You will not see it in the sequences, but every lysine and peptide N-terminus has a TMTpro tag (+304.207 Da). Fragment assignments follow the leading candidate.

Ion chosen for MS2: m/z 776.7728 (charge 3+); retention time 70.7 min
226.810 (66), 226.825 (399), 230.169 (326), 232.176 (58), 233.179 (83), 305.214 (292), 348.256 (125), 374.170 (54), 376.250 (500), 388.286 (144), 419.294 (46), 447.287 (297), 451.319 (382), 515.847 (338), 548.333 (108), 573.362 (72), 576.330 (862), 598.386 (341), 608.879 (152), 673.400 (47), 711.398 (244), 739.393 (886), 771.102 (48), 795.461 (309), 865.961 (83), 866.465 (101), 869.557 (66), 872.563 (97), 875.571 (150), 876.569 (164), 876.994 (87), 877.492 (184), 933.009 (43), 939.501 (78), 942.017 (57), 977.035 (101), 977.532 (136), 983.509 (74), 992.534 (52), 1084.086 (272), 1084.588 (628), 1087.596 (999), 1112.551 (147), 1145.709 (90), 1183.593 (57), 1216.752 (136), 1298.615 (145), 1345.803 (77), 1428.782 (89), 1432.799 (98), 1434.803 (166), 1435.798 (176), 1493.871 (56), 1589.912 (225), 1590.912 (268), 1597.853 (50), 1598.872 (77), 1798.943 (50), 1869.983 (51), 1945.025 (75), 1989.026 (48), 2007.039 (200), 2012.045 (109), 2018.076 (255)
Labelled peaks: 305.21 whole tag, 348.26 a(1)+, 374.17 internal PFE, 376.25 b(1)+, 419.29 a(2)+, 447.29 b(2)+, 451.32 y(1)+, 515.85 y(3)++, 548.33 a(3)+, 573.36 y(4)++, 576.33 b(3)+, 598.39 y(2)+, 608.88 y(5)++, 673.40 y(6)++, 711.40 a(4)+, 739.39 b(4)+, 771.10 p-NH3+++, 795.46 y(8)++, 865.96 b(10)++, 866.47 b(10)++ iso1, 876.99 y(9)++, 939.50 b(11)++, 977.04 y(11)++, 977.53 y(11)++ iso1, 983.51 b(6)+, 992.53 internal PFEADK, 1112.55 b(7)+, 1145.71 y(4)+, 1183.59 b(8)+, 1216.75 y(5)+, 1298.62 b(9)+, 1345.80 y(6)+, 1589.91 y(8)+, 1590.91 y(8)+ iso1
Sequence: AAEYPFEADKFK
P(correct): 99%
Modifications: only the fixed ones
Chemical formula: C91[13C]21H169N17[15N]6O29
Calculated monoisotopic mass: 2327.2983 Da
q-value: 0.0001
Protein match: Methyl-accepting chemotaxis protein (mcp, Q6MNZ1)
Protein's organism: Bdellovibrio bacteriovorus
Order not shown by the fragments: P5-F6

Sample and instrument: Material from Bdellovibrio bacteriovorus HD100 was analysed. Sample details: strain: HD100 and K-12 MG1655; material: cell pellet; genotype: wild type; medium: Ca/HEPES buffer. Enzymatic digestion was performed using trypsin. Instrument used: Orbitrap Fusion Lumos.